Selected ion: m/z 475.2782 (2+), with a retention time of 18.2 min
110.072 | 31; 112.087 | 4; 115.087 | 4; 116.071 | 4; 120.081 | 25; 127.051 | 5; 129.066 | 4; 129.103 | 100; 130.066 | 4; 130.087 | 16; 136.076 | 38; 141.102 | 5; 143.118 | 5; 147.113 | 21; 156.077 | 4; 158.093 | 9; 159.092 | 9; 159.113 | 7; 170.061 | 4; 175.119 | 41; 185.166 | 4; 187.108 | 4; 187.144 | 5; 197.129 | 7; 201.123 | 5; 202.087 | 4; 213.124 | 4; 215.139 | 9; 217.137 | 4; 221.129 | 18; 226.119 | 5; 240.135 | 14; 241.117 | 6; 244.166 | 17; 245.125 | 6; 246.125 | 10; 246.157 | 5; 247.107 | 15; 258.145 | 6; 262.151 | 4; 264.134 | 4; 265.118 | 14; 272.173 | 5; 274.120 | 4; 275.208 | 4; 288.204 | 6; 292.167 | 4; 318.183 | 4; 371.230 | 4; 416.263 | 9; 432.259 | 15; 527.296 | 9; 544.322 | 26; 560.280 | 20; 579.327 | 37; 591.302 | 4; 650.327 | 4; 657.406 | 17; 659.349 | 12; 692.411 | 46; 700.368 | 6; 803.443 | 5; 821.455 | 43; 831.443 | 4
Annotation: y1+ = 175.119, y2+ = 262.151, y4+ = 432.259, y5+ = 579.327, y6+ = 692.411, y7+ = 821.455, b2+ = 258.145, b3+ = 371.230, y1-NH3+ = 158.093, y2-NH3+ = 245.125, y7-H2O+ = 803.443, b2-H2O+ = 240.135, b2-NH3+ = 241.117, int(IFG) = 318.183, imm R-NH3 = 112.087, imm F = 120.081
Proposed peptides:
1. KEIFGISR, probability 99%
Modified residues: none
Chemical formula: C43H72N12O12
Mass error: +2.7 ppm
Bond coverage: 6 of 7
Protein's organism: Escherichia coli
Measured neutral mass: 948.542 Da
Order taken from the database: G5-I6

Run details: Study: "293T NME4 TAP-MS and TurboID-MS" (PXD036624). The sample was obtained from Homo sapiens. Proteins were digested with trypsin. Acquisition details: instrument Q Exactive HF, fragmentation HCD.